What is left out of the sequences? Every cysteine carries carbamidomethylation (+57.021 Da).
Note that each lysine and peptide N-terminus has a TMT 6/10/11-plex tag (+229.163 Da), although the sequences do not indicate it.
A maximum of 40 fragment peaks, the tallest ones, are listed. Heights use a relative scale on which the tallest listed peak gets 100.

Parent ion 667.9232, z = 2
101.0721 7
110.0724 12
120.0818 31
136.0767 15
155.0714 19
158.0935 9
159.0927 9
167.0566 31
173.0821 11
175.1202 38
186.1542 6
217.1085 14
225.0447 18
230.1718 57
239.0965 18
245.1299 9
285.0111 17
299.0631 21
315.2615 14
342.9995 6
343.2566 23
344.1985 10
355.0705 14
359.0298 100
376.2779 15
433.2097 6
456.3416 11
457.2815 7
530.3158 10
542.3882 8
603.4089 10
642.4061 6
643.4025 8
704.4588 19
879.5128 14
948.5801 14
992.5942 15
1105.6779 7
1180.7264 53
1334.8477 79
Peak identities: {"1334.85": "precursor", "230.17": "intact tag", "175.12": "y1", "120.08": "imm. F", "343.26": "b1", "704.46": "b4", "992.59": "y8", "879.51": "y7", "948.58": "b6", "315.26": "a1", "456.34": "b2", "603.41": "b3", "344.20": "internal PFV", "158.09": "y1-NH3", "457.28": "internal PFVL"}
Rank 1: LIFTPFVLR
How sure: very high
Mods: only the fixed ones
Formula: C64[13C]4H108N13[15N]O13
Monoisotopic mass: 1333.8325 Da
Error: -0.5 ppm
Bond coverage: 6 of 8
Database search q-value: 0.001
Organism: Cupriavidus necator
Measured neutral mass: 1333.832 Da
Specificity: one end was not made by the enzyme

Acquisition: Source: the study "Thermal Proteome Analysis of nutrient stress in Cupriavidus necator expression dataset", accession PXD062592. Organism: Cupriavidus necator H16. The digest was prepared with trypsin. Instrument | Q Exactive. Multiply charged fragments may be listed at their singly charged m/z, since the data were charge-deconvoluted.